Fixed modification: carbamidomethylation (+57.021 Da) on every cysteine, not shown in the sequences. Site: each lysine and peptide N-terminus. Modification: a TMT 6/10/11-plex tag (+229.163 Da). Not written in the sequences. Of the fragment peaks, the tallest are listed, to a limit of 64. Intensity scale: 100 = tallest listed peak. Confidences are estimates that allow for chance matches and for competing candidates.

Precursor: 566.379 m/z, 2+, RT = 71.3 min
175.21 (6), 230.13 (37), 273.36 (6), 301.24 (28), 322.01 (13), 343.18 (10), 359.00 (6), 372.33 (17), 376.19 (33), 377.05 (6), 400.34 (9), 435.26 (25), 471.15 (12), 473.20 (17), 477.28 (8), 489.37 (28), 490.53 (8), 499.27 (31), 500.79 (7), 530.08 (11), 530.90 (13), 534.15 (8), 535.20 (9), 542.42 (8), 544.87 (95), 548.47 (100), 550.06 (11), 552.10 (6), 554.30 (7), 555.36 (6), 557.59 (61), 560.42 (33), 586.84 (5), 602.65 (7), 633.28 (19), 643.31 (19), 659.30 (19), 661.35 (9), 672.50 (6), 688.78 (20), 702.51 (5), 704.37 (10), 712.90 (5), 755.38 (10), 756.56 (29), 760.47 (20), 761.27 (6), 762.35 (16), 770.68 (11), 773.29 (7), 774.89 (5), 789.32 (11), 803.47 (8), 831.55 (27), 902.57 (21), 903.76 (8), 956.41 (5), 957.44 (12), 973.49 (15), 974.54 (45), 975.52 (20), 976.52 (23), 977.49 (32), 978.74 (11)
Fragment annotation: 376.19 [y1 +K], 489.37 [y2 +L], 602.65 [y3 +I], 659.30 [y4 +G], 760.47 [y5 +T], 831.55 [y6 +A], 301.24 [b1 +A], 372.33 [b2 +A], 473.20 [b3 +T], 643.31 [b5 +GI], 756.56 [b6 +L], 273.36 [a1], 557.59 [precursor-H2O++], 377.05 [y1 isotope], 490.53 [y2 isotope]
Putative peptide: AATGILK 0.98
Molecular formula: C46[13C]8H96N10[15N]2O13
Calculated mass: 1130.7429 Da
Backbone bonds with an ion: 6 of 6
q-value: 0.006
Protein: DIS3-like exonuclease 2 (Dis3l2, Q8CI75)
Protein positions: 244-250

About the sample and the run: The study covers Homo sapiens and Mus musculus. Urea lysis, reduction/alkylation, methanol-chloroform precipitation, LysC/trypsin digestion, TMT10-plex labelling, basic-pH reversed-phase fractionation (12 fractions), nanoLC C18 with SPS-MS3 on an Orbitrap Fusion. The sample: material: hippocampus; tmt channels: Ubqln2 knockout and wild type littermates mixed; method: TMT10-plex SPS-MS3, Orbitrap Fusion; fraction: 3. For digestion, trypsin was used. Fragmentation by CID. Expect fragment mass errors of up to 0.5 m/z.